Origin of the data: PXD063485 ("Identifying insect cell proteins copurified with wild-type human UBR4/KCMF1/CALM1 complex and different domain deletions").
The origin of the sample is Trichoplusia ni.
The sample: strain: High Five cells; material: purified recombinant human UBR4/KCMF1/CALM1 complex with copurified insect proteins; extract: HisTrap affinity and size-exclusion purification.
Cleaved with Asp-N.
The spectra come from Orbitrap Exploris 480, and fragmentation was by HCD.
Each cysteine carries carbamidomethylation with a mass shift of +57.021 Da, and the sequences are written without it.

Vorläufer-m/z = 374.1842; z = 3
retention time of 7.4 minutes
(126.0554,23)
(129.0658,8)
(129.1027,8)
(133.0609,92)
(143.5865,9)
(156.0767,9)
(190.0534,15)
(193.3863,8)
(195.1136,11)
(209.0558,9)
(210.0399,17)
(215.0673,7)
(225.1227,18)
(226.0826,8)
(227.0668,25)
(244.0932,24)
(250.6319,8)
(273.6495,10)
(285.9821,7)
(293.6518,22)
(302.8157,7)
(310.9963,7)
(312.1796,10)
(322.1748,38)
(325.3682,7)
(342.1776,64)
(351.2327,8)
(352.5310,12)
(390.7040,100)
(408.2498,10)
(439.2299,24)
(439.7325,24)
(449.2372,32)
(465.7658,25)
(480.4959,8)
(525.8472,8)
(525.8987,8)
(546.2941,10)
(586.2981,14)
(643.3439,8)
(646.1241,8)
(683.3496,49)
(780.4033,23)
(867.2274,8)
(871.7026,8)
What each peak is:
mz,ion
156.08,y1 +H
312.18,y2 +R
449.24,y3 +H
225.12,y3++
586.30,y4 +H
293.65,y4++
683.35,y5 +P
342.18,y5++
780.40,y6 +P
390.70,y6++
439.23,y7++ +P
244.09,b2 +DQ
226.08,b2-H2O
227.07,b2-NH3
195.11,internal-PP
439.73,y7++ isotope
Assignment: DQPPPHHRH
Assignment confidence: 99%
Other candidates: none found
Modifications: none
Theoretical neutral mass: 1119.5322 Da
Share of listed intensity explained: 53%
Cleavages seen: 7 of 8
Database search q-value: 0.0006
Protein match: Ankyrin repeat domain-containing protein 17 isoform X1 (LOC113496677, A0A7E5VUF2)
Residues: 160-168
Species: Trichoplusia ni
Order not shown by the fragments: D1-Q2